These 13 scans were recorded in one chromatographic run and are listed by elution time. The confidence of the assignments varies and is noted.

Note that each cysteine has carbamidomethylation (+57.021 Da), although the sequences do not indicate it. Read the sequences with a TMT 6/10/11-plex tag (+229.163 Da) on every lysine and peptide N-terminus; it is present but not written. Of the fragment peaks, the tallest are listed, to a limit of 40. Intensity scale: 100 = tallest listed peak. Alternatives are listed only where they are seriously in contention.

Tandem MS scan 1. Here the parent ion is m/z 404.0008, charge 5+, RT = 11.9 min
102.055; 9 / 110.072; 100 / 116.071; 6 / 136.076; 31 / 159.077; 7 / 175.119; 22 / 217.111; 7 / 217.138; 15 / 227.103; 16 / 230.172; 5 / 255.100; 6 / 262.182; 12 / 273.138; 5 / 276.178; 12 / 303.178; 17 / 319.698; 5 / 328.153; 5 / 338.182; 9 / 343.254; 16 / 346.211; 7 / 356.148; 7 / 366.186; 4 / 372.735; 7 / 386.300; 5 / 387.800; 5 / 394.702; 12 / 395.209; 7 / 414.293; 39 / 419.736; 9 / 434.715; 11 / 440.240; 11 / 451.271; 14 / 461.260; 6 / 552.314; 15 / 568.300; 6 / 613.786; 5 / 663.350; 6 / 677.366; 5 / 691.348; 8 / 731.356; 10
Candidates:
1. LAHSAEM[Oxidation]YHYQHQR, probability 99%
Monoisotopic mass: 2014.9635 Da | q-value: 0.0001 | Protein: Neural proliferation differentiation and control protein 1 (Npdc1, F7EWX9)
Peak annotations:
102.055; 9 [imm. E] / 110.072; 100 [imm. H] / 116.071; 6 [?] / 136.076; 31 [imm. Y] / 159.077; 7 [int SA] / 175.119; 22 [y(1)] / 217.111; 7 [?] / 217.138; 15 [?] / 227.103; 16 [?] / 230.172; 5 [tag ion] / 255.100; 6 [?] / 262.182; 12 [?] / 273.138; 5 [?] / 276.178; 12 [b(3)(2+)] / 303.178; 17 [y(2)] / 319.698; 5 [b(4)(2+)] / 328.153; 5 [?] / 338.182; 9 [?] / 343.254; 16 [b(1)] / 346.211; 7 [b(5)-H2O(2+)] / 356.148; 7 [?] / 366.186; 4 [y(5)(2+)] / 372.735; 7 [?] / 386.300; 5 [a(2)] / 387.800; 5 [?] / 394.702; 12 [?] / 395.209; 7 [?] / 414.293; 39 [b(2)] / 419.736; 9 [b(6)(2+)] / 434.715; 11 [y(6)(2+)] / 440.240; 11 [y(3)] / 451.271; 14 [?] / 461.260; 6 [?] / 552.314; 15 [?] / 568.300; 6 [y(4)] / 613.786; 5 [?] / 663.350; 6 [?] / 677.366; 5 [?] / 691.348; 8 [?] / 731.356; 10 [y(5)]

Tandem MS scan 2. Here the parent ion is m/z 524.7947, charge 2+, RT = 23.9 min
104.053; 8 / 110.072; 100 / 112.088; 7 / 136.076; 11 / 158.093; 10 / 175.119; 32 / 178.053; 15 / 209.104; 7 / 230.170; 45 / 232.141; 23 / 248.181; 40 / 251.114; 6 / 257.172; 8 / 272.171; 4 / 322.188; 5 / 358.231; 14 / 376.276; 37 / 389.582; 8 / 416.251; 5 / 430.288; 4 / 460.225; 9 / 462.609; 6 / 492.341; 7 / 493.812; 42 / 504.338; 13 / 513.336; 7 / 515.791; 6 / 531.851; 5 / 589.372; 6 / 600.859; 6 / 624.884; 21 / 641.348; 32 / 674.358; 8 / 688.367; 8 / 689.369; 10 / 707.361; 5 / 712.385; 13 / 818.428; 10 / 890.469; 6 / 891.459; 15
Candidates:
1. DDLTLSR, probability 90%
Monoisotopic mass: 1047.5763 Da | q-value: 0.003 | Protein: Microtubule-associated protein 2 (Map2, P15146)
Peak annotations:
104.053; 8 [?] / 110.072; 100 [?] / 112.088; 7 [imm. R-NH3] / 136.076; 11 [?] / 158.093; 10 [y(1)-NH3] / 175.119; 32 [y(1)] / 178.053; 15 [?] / 209.104; 7 [?] / 230.170; 45 [tag ion] / 232.141; 23 [?] / 248.181; 40 [?] / 251.114; 6 [?] / 257.172; 8 [?] / 272.171; 4 [?] / 322.188; 5 [?] / 358.231; 14 [?] / 376.276; 37 [?] / 389.582; 8 [?] / 416.251; 5 [?] / 430.288; 4 [?] / 460.225; 9 [b(2)] / 462.609; 6 [?] / 492.341; 7 [?] / 493.812; 42 [?] / 504.338; 13 [?] / 513.336; 7 [?] / 515.791; 6 [precursor-H2O(2+)] / 531.851; 5 [?] / 589.372; 6 [y(5)] / 600.859; 6 [?] / 624.884; 21 [?] / 641.348; 32 [?] / 674.358; 8 [b(4)] / 688.367; 8 [?] / 689.369; 10 [?] / 707.361; 5 [?] / 712.385; 13 [?] / 818.428; 10 [?] / 890.469; 6 [?] / 891.459; 15 [?]

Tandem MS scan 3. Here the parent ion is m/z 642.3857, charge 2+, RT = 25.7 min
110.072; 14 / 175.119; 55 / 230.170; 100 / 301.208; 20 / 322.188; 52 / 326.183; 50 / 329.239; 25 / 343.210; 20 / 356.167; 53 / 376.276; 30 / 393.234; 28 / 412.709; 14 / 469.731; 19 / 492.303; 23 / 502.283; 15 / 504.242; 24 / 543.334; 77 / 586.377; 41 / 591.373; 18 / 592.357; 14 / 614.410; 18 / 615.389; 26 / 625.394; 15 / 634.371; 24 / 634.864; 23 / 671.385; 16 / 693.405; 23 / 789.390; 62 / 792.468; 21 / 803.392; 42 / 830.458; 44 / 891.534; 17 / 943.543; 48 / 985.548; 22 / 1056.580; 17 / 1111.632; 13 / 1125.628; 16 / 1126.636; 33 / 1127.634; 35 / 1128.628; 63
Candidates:
1. YVVTSEK, probability 90%
Monoisotopic mass: 1282.7538 Da | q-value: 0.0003
Peak annotations:
110.072; 14 [?] / 175.119; 55 [?] / 230.170; 100 [tag ion] / 301.208; 20 [?] / 322.188; 52 [?] / 326.183; 50 [?] / 329.239; 25 [?] / 343.210; 20 [?] / 356.167; 53 [?] / 376.276; 30 [y(1)] / 393.234; 28 [b(1)] / 412.709; 14 [?] / 469.731; 19 [?] / 492.303; 23 [b(2)] / 502.283; 15 [?] / 504.242; 24 [?] / 543.334; 77 [?] / 586.377; 41 [?] / 591.373; 18 [b(3)] / 592.357; 14 [y(3)] / 614.410; 18 [?] / 615.389; 26 [?] / 625.394; 15 [?] / 634.371; 24 [?] / 634.864; 23 [?] / 671.385; 16 [?] / 693.405; 23 [y(4)] / 789.390; 62 [?] / 792.468; 21 [y(5)] / 803.392; 42 [?] / 830.458; 44 [?] / 891.534; 17 [y(6)] / 943.543; 48 [?] / 985.548; 22 [?] / 1056.580; 17 [?] / 1111.632; 13 [?] / 1125.628; 16 [?] / 1126.636; 33 [?] / 1127.634; 35 [?] / 1128.628; 63 [?]

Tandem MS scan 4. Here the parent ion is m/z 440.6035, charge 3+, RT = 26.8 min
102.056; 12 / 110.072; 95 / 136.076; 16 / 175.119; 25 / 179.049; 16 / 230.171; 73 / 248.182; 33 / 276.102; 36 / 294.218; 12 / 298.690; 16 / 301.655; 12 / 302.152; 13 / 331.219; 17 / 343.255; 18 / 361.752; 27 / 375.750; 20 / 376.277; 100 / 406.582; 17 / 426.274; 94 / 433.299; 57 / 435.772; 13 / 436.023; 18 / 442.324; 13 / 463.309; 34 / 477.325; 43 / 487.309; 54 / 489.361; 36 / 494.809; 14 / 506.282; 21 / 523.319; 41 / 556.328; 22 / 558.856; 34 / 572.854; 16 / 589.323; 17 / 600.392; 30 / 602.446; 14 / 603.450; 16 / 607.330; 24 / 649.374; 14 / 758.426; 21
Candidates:
1. VSAIASEGK, probability 99%
Monoisotopic mass: 1318.7862 Da | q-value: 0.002
Peak annotations:
102.056; 12 [imm. E] / 110.072; 95 [?] / 136.076; 16 [?] / 175.119; 25 [?] / 179.049; 16 [?] / 230.171; 73 [tag ion] / 248.182; 33 [?] / 276.102; 36 [?] / 294.218; 12 [?] / 298.690; 16 [?] / 301.655; 12 [?] / 302.152; 13 [?] / 331.219; 17 [?] / 343.255; 18 [?] / 361.752; 27 [?] / 375.750; 20 [?] / 376.277; 100 [y(1)] / 406.582; 17 [?] / 426.274; 94 [?] / 433.299; 57 [y(2)] / 435.772; 13 [?] / 436.023; 18 [?] / 442.324; 13 [?] / 463.309; 34 [?] / 477.325; 43 [?] / 487.309; 54 [b(3)] / 489.361; 36 [?] / 494.809; 14 [?] / 506.282; 21 [?] / 523.319; 41 [?] / 556.328; 22 [?] / 558.856; 34 [?] / 572.854; 16 [?] / 589.323; 17 [?] / 600.392; 30 [b(4)] / 602.446; 14 [?] / 603.450; 16 [?] / 607.330; 24 [?] / 649.374; 14 [y(4)] / 758.426; 21 [?]

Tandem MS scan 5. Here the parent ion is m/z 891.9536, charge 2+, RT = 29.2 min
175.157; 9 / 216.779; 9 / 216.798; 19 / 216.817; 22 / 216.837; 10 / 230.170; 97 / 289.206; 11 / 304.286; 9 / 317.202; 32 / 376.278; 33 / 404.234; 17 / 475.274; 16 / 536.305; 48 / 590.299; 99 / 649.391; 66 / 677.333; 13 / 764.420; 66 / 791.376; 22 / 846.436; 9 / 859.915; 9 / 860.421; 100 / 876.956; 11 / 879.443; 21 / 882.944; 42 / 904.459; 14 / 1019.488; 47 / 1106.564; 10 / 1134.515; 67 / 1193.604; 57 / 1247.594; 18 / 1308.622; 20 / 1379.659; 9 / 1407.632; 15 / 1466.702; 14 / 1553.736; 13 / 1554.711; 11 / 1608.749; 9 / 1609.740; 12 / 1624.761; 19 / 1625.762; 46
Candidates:
1. SSADSNLDDICK, probability 99%
Monoisotopic mass: 1781.8871 Da | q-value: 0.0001 | Protein: WASH complex subunit 5 (Washc5, A0A8I6AFP0)
Peak annotations:
175.157; 9 [?] / 216.779; 9 [?] / 216.798; 19 [?] / 216.817; 22 [?] / 216.837; 10 [?] / 230.170; 97 [tag ion] / 289.206; 11 [a(1)] / 304.286; 9 [?] / 317.202; 32 [b(1)] / 376.278; 33 [y(1)] / 404.234; 17 [b(2)] / 475.274; 16 [b(3)] / 536.305; 48 [y(2)] / 590.299; 99 [b(4)] / 649.391; 66 [y(3)] / 677.333; 13 [b(5)] / 764.420; 66 [y(4)] / 791.376; 22 [b(6)] / 846.436; 9 [?] / 859.915; 9 [?] / 860.421; 100 [?] / 876.956; 11 [?] / 879.443; 21 [y(5)] / 882.944; 42 [precursor-H2O(2+)] / 904.459; 14 [b(7)] / 1019.488; 47 [b(8)] / 1106.564; 10 [y(7)] / 1134.515; 67 [b(9)] / 1193.604; 57 [y(8)] / 1247.594; 18 [b(10)] / 1308.622; 20 [y(9)] / 1379.659; 9 [y(10)] / 1407.632; 15 [b(11)] / 1466.702; 14 [y(11)] / 1553.736; 13 [?] / 1554.711; 11 [?] / 1608.749; 9 [?] / 1609.740; 12 [?] / 1624.761; 19 [?] / 1625.762; 46 [?]

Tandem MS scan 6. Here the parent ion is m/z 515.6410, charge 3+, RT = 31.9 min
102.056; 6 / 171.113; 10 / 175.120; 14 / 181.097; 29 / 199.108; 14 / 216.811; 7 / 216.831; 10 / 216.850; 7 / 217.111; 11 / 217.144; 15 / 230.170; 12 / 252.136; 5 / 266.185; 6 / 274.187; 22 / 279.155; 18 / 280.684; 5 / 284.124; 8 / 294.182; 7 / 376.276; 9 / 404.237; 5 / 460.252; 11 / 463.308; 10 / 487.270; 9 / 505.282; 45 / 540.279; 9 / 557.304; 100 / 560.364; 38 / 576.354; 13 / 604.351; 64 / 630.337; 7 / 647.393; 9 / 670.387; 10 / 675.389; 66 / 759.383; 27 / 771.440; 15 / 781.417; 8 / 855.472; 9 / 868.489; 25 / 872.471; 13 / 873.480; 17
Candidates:
1. SNQAELLPSK, probability 90%
Monoisotopic mass: 1543.8976 Da | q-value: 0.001 | Protein: Inter alpha-trypsin inhibitor, heavy chain 4 (Itih4, F7EYF5)
Peak annotations:
102.056; 6 [imm. E] / 171.113; 10 [?] / 175.120; 14 [?] / 181.097; 29 [?] / 199.108; 14 [?] / 216.811; 7 [?] / 216.831; 10 [?] / 216.850; 7 [?] / 217.111; 11 [?] / 217.144; 15 [?] / 230.170; 12 [tag ion] / 252.136; 5 [?] / 266.185; 6 [?] / 274.187; 22 [?] / 279.155; 18 [?] / 280.684; 5 [y(3)(2+)] / 284.124; 8 [?] / 294.182; 7 [?] / 376.276; 9 [y(1)] / 404.237; 5 [?] / 460.252; 11 [?] / 463.308; 10 [y(2)] / 487.270; 9 [?] / 505.282; 45 [?] / 540.279; 9 [?] / 557.304; 100 [?] / 560.364; 38 [y(3)] / 576.354; 13 [?] / 604.351; 64 [?] / 630.337; 7 [b(4)] / 647.393; 9 [?] / 670.387; 10 [?] / 675.389; 66 [?] / 759.383; 27 [b(5)] / 771.440; 15 [?] / 781.417; 8 [?] / 855.472; 9 [?] / 868.489; 25 [?] / 872.471; 13 [b(6)] / 873.480; 17 [?]

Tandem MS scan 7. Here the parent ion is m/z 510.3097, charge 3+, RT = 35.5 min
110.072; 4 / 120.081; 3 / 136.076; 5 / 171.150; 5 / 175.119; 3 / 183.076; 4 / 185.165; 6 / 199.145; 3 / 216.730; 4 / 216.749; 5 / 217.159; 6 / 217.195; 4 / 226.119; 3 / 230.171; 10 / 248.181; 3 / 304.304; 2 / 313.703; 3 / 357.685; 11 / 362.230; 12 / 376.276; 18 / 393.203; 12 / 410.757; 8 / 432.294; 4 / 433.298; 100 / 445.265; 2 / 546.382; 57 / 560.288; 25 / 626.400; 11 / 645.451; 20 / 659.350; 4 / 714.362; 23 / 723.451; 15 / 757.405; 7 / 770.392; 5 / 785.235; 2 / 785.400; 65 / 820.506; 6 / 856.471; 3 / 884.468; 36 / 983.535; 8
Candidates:
1. SQDPGAVVLGK, probability 99%
Monoisotopic mass: 1527.9026 Da | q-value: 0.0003 | Protein: Phospholipid-transporting ATPase (Atp8a1, A6JDA0)
Peak annotations:
110.072; 4 [?] / 120.081; 3 [?] / 136.076; 5 [?] / 171.150; 5 [int VV-CO] / 175.119; 3 [?] / 183.076; 4 [?] / 185.165; 6 [?] / 199.145; 3 [int VV] / 216.730; 4 [?] / 216.749; 5 [?] / 217.159; 6 [?] / 217.195; 4 [?] / 226.119; 3 [int PGA] / 230.171; 10 [tag ion] / 248.181; 3 [?] / 304.304; 2 [?] / 313.703; 3 [?] / 357.685; 11 [?] / 362.230; 12 [?] / 376.276; 18 [y(1)] / 393.203; 12 [?] / 410.757; 8 [?] / 432.294; 4 [?] / 433.298; 100 [y(2)] / 445.265; 2 [b(2)] / 546.382; 57 [y(3)] / 560.288; 25 [b(3)] / 626.400; 11 [?] / 645.451; 20 [y(4)] / 659.350; 4 [?] / 714.362; 23 [b(5)] / 723.451; 15 [?] / 757.405; 7 [a(6)] / 770.392; 5 [?] / 785.235; 2 [?] / 785.400; 65 [b(6)] / 820.506; 6 [?] / 856.471; 3 [a(7)] / 884.468; 36 [b(7)] / 983.535; 8 [b(8)]

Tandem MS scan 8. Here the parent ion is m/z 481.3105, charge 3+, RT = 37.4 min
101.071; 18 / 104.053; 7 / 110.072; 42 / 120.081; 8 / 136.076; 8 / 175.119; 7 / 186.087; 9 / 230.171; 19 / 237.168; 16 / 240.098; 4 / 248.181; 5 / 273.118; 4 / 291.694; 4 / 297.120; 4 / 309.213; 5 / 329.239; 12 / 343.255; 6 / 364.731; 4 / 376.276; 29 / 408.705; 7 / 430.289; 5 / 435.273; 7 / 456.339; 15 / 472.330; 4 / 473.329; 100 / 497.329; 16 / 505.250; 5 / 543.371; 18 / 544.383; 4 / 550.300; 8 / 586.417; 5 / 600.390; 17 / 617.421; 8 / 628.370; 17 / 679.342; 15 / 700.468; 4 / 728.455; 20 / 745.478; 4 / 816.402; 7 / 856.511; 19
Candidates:
1. IISGQQLPK, probability 99%
Monoisotopic mass: 1440.9070 Da | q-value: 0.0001
Peak annotations:
101.071; 18 [imm. Q] / 104.053; 7 [?] / 110.072; 42 [?] / 120.081; 8 [?] / 136.076; 8 [?] / 175.119; 7 [?] / 186.087; 9 [int GQ] / 230.171; 19 [tag ion] / 237.168; 16 [y(2)(2+)] / 240.098; 4 [?] / 248.181; 5 [?] / 273.118; 4 [int SGQ] / 291.694; 4 [?] / 297.120; 4 [?] / 309.213; 5 [?] / 329.239; 12 [?] / 343.255; 6 [b(1)] / 364.731; 4 [?] / 376.276; 29 [y(1)] / 408.705; 7 [?] / 430.289; 5 [?] / 435.273; 7 [?] / 456.339; 15 [b(2)] / 472.330; 4 [?] / 473.329; 100 [y(2)] / 497.329; 16 [?] / 505.250; 5 [?] / 543.371; 18 [b(3)] / 544.383; 4 [?] / 550.300; 8 [?] / 586.417; 5 [y(3)] / 600.390; 17 [b(4)] / 617.421; 8 [?] / 628.370; 17 [?] / 679.342; 15 [?] / 700.468; 4 [?] / 728.455; 20 [b(5)] / 745.478; 4 [?] / 816.402; 7 [?] / 856.511; 19 [b(6)]

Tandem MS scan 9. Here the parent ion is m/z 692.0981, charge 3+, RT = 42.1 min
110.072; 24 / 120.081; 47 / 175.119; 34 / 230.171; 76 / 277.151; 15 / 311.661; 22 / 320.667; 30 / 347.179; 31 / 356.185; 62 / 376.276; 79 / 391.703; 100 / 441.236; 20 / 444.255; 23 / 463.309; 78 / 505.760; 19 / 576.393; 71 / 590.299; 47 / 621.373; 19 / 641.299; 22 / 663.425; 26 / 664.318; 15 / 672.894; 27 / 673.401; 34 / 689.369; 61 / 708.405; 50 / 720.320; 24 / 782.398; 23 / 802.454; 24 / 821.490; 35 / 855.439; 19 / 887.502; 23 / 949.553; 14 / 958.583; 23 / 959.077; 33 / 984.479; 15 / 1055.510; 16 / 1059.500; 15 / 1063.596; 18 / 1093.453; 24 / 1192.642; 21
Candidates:
1. LIEKGETDLIQK, probability 60%
Peak annotations:
110.072; 24 [?] / 120.081; 47 [?] / 175.119; 34 [?] / 230.171; 76 [tag ion] / 277.151; 15 [?] / 311.661; 22 [?] / 320.667; 30 [?] / 347.179; 31 [?] / 356.185; 62 [?] / 376.276; 79 [y(1)] / 391.703; 100 [?] / 441.236; 20 [?] / 444.255; 23 [?] / 463.309; 78 [b(4)-NH3(2+)] / 505.760; 19 [?] / 576.393; 71 [?] / 590.299; 47 [?] / 621.373; 19 [?] / 641.299; 22 [?] / 663.425; 26 [?] / 664.318; 15 [?] / 672.894; 27 [b(8)(2+)] / 673.401; 34 [b(8)(2+) iso1] / 689.369; 61 [?] / 708.405; 50 [?] / 720.320; 24 [?] / 782.398; 23 [?] / 802.454; 24 [?] / 821.490; 35 [?] / 855.439; 19 [?] / 887.502; 23 [?] / 949.553; 14 [?] / 958.583; 23 [?] / 959.077; 33 [?] / 984.479; 15 [?] / 1055.510; 16 [?] / 1059.500; 15 [?] / 1063.596; 18 [?] / 1093.453; 24 [?] / 1192.642; 21 [?]
Probable second peptide in the scan: GTSDVLSQAETLAEEHR [z=3] - 175.119: y(1); 590.299: b(4); 641.299: y(5); 689.369: b(5); 802.454: b(6); 984.479: y(8); 1055.510: y(9)

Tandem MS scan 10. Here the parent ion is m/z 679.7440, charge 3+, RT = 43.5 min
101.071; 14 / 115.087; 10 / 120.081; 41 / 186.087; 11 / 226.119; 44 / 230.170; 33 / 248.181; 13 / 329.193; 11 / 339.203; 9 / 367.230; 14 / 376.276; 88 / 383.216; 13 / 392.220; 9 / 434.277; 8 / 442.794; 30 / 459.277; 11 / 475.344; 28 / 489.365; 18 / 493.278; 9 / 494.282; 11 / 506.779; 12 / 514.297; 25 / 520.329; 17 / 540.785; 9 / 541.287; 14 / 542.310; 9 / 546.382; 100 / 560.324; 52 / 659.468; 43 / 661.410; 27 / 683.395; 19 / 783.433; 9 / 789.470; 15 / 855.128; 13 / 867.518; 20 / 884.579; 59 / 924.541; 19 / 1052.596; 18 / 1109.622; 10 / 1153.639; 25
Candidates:
1. TQTPPLGQTPQLGLK, probability 99%
Monoisotopic mass: 2036.2036 Da | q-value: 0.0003
Peak annotations:
101.071; 14 [imm. Q] / 115.087; 10 [?] / 120.081; 41 [?] / 186.087; 11 [int GQ] / 226.119; 44 [int PQ] / 230.170; 33 [tag ion] / 248.181; 13 [?] / 329.193; 11 [?] / 339.203; 9 [int PQL] / 367.230; 14 [?] / 376.276; 88 [y(1)] / 383.216; 13 [?] / 392.220; 9 [?] / 434.277; 8 [y(6)-NH3(2+)] / 442.794; 30 [y(6)(2+)] / 459.277; 11 [b(2)] / 475.344; 28 [?] / 489.365; 18 [y(2)] / 493.278; 9 [int PPLGQ] / 494.282; 11 [?] / 506.779; 12 [?] / 514.297; 25 [?] / 520.329; 17 [?] / 540.785; 9 [?] / 541.287; 14 [?] / 542.310; 9 [b(3)-H2O] / 546.382; 100 [y(3)] / 560.324; 52 [b(3)] / 659.468; 43 [y(4)] / 661.410; 27 [?] / 683.395; 19 [?] / 783.433; 9 [?] / 789.470; 15 [?] / 855.128; 13 [?] / 867.518; 20 [b(6)] / 884.579; 59 [y(6)] / 924.541; 19 [b(7)] / 1052.596; 18 [b(8)] / 1109.622; 10 [?] / 1153.639; 25 [b(9)]

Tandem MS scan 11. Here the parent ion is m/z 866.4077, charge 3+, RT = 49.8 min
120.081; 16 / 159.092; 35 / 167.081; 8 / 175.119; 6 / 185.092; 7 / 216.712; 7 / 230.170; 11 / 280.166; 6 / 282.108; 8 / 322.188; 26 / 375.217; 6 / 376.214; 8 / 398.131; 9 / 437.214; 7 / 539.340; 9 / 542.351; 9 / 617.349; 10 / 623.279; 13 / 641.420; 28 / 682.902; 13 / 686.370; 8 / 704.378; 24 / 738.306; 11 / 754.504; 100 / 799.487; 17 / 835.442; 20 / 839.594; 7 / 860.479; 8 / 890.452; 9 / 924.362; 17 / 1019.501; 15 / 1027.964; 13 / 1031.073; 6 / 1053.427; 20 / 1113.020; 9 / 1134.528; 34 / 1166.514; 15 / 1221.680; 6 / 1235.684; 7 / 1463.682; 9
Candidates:
1. TAAGSSWEDPSLLEWDADDFR, probability 99%
Monoisotopic mass: 2596.1921 Da | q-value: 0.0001 | Protein: RNA-binding protein 42 (Rbm42, Q6AXT7)
Peak annotations:
120.081; 16 [imm. F] / 159.092; 35 [imm. W] / 167.081; 8 [int PS-H2O] / 175.119; 6 [y(1)] / 185.092; 7 [int PS] / 216.712; 7 [?] / 230.170; 11 [tag ion] / 280.166; 6 [?] / 282.108; 8 [?] / 322.188; 26 [y(2)] / 375.217; 6 [?] / 376.214; 8 [?] / 398.131; 9 [?] / 437.214; 7 [y(3)] / 539.340; 9 [?] / 542.351; 9 [?] / 617.349; 10 [b(5)] / 623.279; 13 [y(5)] / 641.420; 28 [?] / 682.902; 13 [?] / 686.370; 8 [b(6)-H2O] / 704.378; 24 [b(6)] / 738.306; 11 [y(6)] / 754.504; 100 [?] / 799.487; 17 [?] / 835.442; 20 [?] / 839.594; 7 [?] / 860.479; 8 [?] / 890.452; 9 [b(7)] / 924.362; 17 [?] / 1019.501; 15 [b(8)] / 1027.964; 13 [?] / 1031.073; 6 [?] / 1053.427; 20 [y(8)] / 1113.020; 9 [?] / 1134.528; 34 [b(9)] / 1166.514; 15 [y(9)] / 1221.680; 6 [?] / 1235.684; 7 [?] / 1463.682; 9 [y(12)]

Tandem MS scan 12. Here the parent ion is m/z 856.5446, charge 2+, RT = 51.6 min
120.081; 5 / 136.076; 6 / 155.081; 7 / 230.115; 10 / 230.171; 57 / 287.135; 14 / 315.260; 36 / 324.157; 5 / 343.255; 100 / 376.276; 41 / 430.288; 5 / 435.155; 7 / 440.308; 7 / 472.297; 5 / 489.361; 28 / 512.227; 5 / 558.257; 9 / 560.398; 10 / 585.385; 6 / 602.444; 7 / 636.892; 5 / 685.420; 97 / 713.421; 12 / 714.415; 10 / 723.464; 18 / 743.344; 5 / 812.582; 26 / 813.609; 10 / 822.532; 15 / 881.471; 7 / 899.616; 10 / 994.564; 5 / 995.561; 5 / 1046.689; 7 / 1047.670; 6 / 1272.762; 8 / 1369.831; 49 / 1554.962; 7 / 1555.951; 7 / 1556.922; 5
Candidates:
1. LPPEFSPLIIK, probability 99%
Monoisotopic mass: 1711.0690 Da | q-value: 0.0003
Peak annotations:
120.081; 5 [imm. F] / 136.076; 6 [?] / 155.081; 7 [?] / 230.115; 10 [?] / 230.171; 57 [tag ion] / 287.135; 14 [?] / 315.260; 36 [a(1)] / 324.157; 5 [int PPE] / 343.255; 100 [b(1)] / 376.276; 41 [y(1)] / 430.288; 5 [?] / 435.155; 7 [?] / 440.308; 7 [b(2)] / 472.297; 5 [?] / 489.361; 28 [y(2)] / 512.227; 5 [?] / 558.257; 9 [int PPEFS] / 560.398; 10 [?] / 585.385; 6 [?] / 602.444; 7 [y(3)] / 636.892; 5 [y(9)(2+)] / 685.420; 97 [y(10)(2+)] / 713.421; 12 [?] / 714.415; 10 [?] / 723.464; 18 [?] / 743.344; 5 [?] / 812.582; 26 [y(5)] / 813.609; 10 [?] / 822.532; 15 [?] / 881.471; 7 [?] / 899.616; 10 [y(6)] / 994.564; 5 [?] / 995.561; 5 [?] / 1046.689; 7 [y(7)] / 1047.670; 6 [?] / 1272.762; 8 [?] / 1369.831; 49 [y(10)] / 1554.962; 7 [?] / 1555.951; 7 [?] / 1556.922; 5 [?]

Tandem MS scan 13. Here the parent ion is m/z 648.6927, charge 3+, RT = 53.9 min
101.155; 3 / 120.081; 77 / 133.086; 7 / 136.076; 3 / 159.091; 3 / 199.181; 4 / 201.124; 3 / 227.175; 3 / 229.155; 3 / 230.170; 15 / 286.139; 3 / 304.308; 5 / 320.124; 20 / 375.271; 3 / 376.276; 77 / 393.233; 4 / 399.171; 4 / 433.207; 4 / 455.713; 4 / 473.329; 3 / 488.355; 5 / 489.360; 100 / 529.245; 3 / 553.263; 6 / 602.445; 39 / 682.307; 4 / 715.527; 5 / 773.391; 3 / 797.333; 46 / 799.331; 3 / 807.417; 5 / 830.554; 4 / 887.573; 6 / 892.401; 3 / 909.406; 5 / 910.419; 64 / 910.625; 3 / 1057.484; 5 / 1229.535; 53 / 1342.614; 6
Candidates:
1. YCEDLFGDLLLK, probability 99%
Monoisotopic mass: 1943.0480 Da | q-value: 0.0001
Peak annotations:
101.155; 3 [?] / 120.081; 77 [imm. F] / 133.086; 7 [?] / 136.076; 3 [imm. Y] / 159.091; 3 [?] / 199.181; 4 [int LL-CO] / 201.124; 3 [?] / 227.175; 3 [int LL] / 229.155; 3 [?] / 230.170; 15 [tag ion] / 286.139; 3 [int GDL] / 304.308; 5 [?] / 320.124; 20 [int FGD] / 375.271; 3 [?] / 376.276; 77 [y(1)] / 393.233; 4 [b(1)] / 399.171; 4 [?] / 433.207; 4 [int DLFG] / 455.713; 4 [?] / 473.329; 3 [?] / 488.355; 5 [?] / 489.360; 100 [y(2)] / 529.245; 3 [?] / 553.263; 6 [b(2)] / 602.445; 39 [y(3)] / 682.307; 4 [b(3)] / 715.527; 5 [y(4)] / 773.391; 3 [?] / 797.333; 46 [b(4)] / 799.331; 3 [?] / 807.417; 5 [?] / 830.554; 4 [y(5)] / 887.573; 6 [y(6)] / 892.401; 3 [b(5)-H2O] / 909.406; 5 [?] / 910.419; 64 [b(5)] / 910.625; 3 [?] / 1057.484; 5 [b(6)] / 1229.535; 53 [b(8)] / 1342.614; 6 [b(9)]

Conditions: This one is from Rattus norvegicus. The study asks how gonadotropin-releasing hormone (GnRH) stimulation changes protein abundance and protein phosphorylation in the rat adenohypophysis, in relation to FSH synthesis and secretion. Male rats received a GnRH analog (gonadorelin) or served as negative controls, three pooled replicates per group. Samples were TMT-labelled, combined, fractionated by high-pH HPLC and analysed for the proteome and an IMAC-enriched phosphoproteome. The sample: material: adenohypophysis; multiplexed conditions: negative control and GnRH (gonadorelin) treated. Protein cleavage by trypsin. Instrument: Q Exactive HF (fragmentation by HCD).